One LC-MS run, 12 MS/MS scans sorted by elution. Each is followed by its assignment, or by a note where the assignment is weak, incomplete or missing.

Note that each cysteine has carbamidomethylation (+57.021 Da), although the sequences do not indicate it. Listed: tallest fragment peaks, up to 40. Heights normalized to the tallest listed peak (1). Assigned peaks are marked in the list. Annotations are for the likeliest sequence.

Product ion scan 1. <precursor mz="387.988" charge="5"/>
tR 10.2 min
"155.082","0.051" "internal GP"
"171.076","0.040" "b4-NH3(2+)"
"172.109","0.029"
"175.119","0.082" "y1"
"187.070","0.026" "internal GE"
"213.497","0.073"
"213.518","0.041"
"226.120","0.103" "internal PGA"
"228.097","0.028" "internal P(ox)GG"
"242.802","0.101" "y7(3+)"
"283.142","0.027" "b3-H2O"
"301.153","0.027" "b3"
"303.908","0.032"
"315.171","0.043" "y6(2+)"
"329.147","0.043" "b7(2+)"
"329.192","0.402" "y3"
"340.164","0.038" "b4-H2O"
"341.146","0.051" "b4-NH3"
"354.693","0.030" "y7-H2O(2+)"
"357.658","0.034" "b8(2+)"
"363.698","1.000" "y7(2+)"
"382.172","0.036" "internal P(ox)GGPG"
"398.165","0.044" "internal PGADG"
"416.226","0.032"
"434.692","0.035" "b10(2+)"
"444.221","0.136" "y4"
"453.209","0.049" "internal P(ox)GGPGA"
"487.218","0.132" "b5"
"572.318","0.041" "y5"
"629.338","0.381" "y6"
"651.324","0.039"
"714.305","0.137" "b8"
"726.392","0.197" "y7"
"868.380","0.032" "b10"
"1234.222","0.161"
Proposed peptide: GDKGEP(ox)GGPGADGVPGKDGPR
P(correct): 0.70

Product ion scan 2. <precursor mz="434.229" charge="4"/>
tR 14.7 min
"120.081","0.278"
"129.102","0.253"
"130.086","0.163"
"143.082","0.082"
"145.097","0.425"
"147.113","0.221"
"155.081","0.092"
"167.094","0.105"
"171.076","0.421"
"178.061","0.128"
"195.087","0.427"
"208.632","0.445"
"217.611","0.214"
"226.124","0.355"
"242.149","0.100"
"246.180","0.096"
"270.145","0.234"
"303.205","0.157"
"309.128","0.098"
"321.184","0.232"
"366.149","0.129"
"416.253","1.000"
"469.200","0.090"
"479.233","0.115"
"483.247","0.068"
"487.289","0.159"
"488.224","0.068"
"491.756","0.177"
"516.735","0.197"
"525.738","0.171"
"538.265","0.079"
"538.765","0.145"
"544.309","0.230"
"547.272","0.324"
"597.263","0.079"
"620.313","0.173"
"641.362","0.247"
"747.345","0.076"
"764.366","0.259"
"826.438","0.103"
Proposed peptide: no confident match

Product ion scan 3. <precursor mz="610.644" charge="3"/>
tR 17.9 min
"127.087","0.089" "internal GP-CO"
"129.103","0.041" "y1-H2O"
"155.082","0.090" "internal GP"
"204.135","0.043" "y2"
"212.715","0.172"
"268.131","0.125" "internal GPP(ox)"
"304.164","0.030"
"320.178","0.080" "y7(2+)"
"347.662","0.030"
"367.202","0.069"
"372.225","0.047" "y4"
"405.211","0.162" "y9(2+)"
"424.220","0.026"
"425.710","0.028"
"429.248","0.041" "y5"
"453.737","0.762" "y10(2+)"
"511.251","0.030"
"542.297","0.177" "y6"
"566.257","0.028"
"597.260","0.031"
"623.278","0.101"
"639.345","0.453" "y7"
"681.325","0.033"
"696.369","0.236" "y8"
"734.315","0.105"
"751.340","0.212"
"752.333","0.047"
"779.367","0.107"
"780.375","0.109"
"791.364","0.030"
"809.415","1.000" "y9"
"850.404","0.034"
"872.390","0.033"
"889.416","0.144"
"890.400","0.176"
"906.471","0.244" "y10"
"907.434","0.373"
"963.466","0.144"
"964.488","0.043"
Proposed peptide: TGPP(ox)GPSGISGPP(ox)GPP(ox)GPAGK
P(correct): 0.35

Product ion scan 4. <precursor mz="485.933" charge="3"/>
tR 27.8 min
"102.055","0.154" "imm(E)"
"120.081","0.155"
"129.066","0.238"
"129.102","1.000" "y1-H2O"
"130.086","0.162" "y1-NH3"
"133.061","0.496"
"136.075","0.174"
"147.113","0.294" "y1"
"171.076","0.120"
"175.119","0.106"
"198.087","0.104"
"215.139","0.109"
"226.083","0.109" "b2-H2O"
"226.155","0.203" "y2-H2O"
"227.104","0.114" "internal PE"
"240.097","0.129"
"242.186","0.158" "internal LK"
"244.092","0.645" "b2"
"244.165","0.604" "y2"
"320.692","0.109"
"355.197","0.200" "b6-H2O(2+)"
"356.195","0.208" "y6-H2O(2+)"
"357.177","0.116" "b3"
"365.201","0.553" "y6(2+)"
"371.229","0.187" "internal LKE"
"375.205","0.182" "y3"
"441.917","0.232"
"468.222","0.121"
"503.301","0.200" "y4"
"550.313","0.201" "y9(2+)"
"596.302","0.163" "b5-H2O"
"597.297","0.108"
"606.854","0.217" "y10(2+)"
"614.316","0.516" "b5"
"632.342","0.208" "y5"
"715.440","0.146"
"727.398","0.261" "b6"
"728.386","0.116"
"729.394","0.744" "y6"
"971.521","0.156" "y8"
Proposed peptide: N(deam)QLKELPEKMPK
P(correct): 0.70
Next best: NQ(deam)LKELPEKMPK, 0.25
Source protein: Decorin (DCN, P07585)
Taxon: Homo sapiens

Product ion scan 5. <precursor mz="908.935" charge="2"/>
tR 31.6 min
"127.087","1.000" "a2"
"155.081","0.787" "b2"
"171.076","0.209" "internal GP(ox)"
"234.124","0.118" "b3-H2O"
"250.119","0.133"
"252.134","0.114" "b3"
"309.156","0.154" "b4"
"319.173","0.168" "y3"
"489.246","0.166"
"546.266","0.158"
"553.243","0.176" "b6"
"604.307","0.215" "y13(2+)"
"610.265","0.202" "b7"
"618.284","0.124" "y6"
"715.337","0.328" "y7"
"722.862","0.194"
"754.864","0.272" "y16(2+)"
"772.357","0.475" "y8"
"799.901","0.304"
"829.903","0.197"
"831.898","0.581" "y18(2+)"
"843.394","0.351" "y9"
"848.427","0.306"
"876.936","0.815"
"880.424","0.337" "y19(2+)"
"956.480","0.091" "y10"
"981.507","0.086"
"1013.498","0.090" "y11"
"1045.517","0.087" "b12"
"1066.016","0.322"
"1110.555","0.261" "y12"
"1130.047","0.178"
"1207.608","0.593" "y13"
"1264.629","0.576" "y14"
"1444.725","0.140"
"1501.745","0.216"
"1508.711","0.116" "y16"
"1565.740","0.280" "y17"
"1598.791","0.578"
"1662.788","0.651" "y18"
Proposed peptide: GPPGP(ox)MGPPGLAGPP(ox)GESGR
P(correct): 0.45
Next best: GPPGPM(ox)GPPGLAGPP(ox)GESGR, 0.30

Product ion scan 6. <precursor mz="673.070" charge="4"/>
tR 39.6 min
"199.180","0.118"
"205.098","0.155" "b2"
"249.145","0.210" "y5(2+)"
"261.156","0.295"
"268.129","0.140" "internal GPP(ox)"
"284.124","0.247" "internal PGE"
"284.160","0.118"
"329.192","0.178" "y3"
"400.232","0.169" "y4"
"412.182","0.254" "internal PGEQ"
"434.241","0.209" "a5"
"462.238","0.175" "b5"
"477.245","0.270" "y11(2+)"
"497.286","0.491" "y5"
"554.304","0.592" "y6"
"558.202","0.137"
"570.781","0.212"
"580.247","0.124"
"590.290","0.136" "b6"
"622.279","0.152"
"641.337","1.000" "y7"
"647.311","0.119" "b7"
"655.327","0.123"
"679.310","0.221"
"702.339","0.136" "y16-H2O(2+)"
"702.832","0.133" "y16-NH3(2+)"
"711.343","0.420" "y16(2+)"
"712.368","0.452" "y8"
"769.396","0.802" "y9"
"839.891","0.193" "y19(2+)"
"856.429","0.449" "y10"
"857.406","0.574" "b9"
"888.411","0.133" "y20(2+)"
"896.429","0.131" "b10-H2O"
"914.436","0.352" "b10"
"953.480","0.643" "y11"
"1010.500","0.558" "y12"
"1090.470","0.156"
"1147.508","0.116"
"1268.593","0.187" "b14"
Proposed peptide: GFSGLQGPP(ox)GPP(ox)GSPGEQGPSGASGPAGPR
P(correct): 0.65

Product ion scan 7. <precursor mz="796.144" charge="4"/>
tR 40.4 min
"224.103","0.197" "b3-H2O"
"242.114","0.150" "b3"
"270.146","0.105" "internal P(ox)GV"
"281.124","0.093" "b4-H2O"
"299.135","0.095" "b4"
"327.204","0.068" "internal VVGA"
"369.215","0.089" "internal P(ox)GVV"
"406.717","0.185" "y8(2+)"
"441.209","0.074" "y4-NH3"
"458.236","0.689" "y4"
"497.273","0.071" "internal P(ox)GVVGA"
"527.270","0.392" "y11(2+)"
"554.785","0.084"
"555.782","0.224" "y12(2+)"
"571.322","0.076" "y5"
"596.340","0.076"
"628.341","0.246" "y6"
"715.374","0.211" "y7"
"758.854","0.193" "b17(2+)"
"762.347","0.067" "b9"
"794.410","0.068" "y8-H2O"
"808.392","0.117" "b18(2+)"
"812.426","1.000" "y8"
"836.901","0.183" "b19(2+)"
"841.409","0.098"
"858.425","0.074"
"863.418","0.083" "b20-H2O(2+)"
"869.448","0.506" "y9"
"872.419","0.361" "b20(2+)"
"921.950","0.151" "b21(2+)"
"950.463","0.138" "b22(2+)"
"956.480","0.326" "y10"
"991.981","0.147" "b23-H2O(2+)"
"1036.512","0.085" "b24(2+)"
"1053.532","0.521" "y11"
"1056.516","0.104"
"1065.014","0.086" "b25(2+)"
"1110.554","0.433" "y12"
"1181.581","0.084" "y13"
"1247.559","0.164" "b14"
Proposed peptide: GPSGPPGPDGNKGEP(ox)GVVGAVGTAGPSGPSGLPGER
P(correct): 0.70

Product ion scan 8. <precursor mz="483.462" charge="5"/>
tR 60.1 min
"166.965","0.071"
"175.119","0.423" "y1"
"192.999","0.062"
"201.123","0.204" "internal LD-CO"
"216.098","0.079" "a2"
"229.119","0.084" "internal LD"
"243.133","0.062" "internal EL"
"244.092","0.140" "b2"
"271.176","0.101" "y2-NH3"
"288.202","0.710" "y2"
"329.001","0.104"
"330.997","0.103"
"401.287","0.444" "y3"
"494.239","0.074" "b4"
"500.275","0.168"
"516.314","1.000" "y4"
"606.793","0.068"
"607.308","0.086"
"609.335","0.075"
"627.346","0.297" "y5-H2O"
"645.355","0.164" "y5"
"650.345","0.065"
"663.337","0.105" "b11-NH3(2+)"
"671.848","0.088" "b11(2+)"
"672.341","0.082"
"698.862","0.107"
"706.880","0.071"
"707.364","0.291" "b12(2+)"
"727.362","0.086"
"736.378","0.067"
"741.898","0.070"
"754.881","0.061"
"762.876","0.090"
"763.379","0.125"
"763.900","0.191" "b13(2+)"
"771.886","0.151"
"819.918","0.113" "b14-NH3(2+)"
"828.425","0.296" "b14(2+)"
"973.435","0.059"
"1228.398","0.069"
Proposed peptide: NELHLDHNKIQAIELEDLLR
P(correct): 0.99
Modifications: none
Source protein: Biglycan (BGN, P21810)
Taxon: Homo sapiens

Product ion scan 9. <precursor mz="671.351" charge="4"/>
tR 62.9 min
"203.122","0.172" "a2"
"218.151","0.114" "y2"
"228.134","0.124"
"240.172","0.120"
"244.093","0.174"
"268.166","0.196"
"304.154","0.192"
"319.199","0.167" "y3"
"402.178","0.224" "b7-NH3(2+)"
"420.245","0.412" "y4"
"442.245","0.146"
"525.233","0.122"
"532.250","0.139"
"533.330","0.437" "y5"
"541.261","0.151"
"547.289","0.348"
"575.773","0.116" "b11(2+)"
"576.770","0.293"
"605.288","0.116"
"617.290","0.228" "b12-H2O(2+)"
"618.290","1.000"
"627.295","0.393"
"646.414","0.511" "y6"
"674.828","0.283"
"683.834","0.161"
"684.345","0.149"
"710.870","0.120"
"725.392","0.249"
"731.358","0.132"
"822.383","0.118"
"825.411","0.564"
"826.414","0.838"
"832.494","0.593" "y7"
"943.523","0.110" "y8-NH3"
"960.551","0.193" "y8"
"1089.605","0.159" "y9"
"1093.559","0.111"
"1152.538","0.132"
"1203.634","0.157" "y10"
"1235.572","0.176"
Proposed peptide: MVSHHN(deam)LTTGATLINEQWLLTTAK isolated at M+2
P(correct): 0.90
Modifications: deamidation on N6

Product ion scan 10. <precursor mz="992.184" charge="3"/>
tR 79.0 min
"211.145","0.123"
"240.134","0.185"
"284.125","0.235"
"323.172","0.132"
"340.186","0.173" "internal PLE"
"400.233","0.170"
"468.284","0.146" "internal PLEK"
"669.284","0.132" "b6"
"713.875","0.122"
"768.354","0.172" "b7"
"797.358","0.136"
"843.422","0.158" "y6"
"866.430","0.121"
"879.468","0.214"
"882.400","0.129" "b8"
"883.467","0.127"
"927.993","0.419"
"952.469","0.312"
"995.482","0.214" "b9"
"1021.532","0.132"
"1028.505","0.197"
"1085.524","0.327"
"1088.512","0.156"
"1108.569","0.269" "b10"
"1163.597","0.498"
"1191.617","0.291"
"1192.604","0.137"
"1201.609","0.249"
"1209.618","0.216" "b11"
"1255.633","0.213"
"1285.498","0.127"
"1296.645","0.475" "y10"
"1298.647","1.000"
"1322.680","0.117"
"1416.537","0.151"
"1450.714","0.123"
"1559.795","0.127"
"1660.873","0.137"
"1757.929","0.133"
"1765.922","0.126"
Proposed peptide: ESVTDHVNLITPLEKPLQN(deam)FTLCFR isolated at M+2
P(correct): 0.60
Next best: ESVTDHVNLITPLEKPLQNFTLCFR isolated at M+3, 0.25; ESVTDHVNLITPLEKPLQ(deam)NFTLCFR isolated at M+2, 0.05
Source protein: Serum amyloid P-component (APCS, P02743)
Taxon: Homo sapiens

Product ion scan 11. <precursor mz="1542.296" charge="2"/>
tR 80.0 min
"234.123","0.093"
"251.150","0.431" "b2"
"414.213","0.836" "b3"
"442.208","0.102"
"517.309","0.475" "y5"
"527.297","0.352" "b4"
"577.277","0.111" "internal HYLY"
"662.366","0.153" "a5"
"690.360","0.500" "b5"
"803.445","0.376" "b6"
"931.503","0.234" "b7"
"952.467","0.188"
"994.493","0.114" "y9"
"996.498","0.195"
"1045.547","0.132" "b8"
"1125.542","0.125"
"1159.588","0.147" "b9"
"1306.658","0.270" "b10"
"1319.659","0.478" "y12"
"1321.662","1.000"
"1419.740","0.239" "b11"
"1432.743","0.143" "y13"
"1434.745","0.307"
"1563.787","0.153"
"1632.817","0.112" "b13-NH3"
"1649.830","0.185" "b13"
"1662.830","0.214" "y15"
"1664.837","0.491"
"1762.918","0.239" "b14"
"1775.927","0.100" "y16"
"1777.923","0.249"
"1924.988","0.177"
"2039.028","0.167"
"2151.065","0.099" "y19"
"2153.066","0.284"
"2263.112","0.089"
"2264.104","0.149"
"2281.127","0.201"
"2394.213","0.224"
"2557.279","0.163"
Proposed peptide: IHYLYLQNNFITELPVESFQN(deam)ATGLR isolated at M+2
P(correct): 0.90
Modifications: deamidation on N21
Source protein: Prolargin (PRELP, P51888)
Taxon: Homo sapiens

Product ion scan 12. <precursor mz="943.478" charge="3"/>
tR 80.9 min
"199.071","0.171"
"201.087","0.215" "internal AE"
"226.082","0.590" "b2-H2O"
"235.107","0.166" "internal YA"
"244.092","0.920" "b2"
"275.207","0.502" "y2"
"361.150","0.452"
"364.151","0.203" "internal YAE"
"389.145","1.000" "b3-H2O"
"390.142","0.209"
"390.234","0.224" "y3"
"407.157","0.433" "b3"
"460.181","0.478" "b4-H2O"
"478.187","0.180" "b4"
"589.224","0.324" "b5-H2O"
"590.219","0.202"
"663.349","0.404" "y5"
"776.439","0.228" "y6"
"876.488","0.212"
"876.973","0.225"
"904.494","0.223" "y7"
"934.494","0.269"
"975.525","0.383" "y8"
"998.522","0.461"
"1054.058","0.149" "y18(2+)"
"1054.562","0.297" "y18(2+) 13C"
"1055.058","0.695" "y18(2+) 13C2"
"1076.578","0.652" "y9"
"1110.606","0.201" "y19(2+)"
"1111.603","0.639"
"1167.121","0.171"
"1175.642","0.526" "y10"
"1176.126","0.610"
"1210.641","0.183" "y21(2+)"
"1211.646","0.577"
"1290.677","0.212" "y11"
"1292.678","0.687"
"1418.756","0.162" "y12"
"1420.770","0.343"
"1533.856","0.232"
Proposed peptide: ENYAELLEDAFLKN(deam)VTAQICIDKK isolated at M+2
P(correct): 0.90
Modifications: deamidation on N14
Source protein: Collagen alpha-1(VI) chain (COL6A1, P12109)
Taxon: Homo sapiens

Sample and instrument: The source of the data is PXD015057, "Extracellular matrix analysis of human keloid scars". This sample is of Homo sapiens origin. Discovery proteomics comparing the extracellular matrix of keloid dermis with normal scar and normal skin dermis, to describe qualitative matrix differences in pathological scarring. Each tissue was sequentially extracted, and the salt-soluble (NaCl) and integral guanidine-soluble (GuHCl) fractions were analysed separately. Sample conditions: material: dermis (de-epithelialized skin); extract: 4 M guanidine hydrochloride (integral ECM fraction). The proteins underwent trypsin digestion. Acquisition instrument: Q Exactive.